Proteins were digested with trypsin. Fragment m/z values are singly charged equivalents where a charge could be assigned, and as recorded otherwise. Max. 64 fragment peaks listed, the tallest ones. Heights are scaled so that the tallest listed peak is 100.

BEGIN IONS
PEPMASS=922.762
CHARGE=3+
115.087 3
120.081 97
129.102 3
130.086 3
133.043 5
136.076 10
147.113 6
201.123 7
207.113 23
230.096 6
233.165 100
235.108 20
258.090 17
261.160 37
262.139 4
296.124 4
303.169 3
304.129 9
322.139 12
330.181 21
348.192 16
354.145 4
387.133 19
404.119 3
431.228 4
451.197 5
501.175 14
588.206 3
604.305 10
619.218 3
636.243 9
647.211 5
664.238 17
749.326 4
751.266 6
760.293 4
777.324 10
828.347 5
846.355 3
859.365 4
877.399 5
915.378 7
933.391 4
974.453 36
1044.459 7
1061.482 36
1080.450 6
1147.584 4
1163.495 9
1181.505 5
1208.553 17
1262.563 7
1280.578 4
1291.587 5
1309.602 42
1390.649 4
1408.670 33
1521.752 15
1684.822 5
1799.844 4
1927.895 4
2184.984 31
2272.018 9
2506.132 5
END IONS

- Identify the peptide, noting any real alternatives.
  FISFSPC(cam)ENYIVTFSPTGDRGEDK
Confidence: 0.99

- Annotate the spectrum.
  233.165 = a2+, 120.081 = imm. F, 1309.602 = y12+, 261.160 = b2+, 1061.482 = y10+, 974.453 = y9+, 1408.670 = y13+, 2184.984 = y19+, 207.113 = internal SF-CO, 330.181 = b3-H2O+, 235.108 = internal SF, 387.133 = internal PC(cam)E, 258.090 = internal PC(cam), 1208.553 = y11+, 664.238 = internal PC(cam)ENY, 348.192 = b3+, 1521.752 = y14+, 501.175 = internal PC(cam)EN, 322.139 = internal SFS, 777.324 = internal PC(cam)ENYI, 604.305 = y5+, 136.076 = imm. Y, 2272.018 = y20+, 304.129 = internal SFS-H2O, 201.123 = internal IS, 230.096 = internal PC(cam)-CO, 147.113 = y1+, 2506.132 = y22+, 1684.822 = y15+, 1291.587 = y12-H2O+, 877.399 = y8+, 133.043 = imm. C(cam), 262.139 = y2+, 1390.649 = y13-H2O+, 1927.895 = y17+, 129.102 = y1-H2O+, 130.086 = y1-NH3+

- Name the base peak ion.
  The signal at m/z 233.165 is annotated a2+: the first 2 residues (FI), charge 1+, minus CO.

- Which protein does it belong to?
  Eukaryotic translation initiation factor 3 subunit B (LOC118264488, A0A2H1VIP1, Spodoptera frugiperda), residues 255 to 278.

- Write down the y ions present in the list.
  y1, y2, y5, y8, y9, y10, y11, y12, y13, y14, y15, y17, y19, y20 and y22.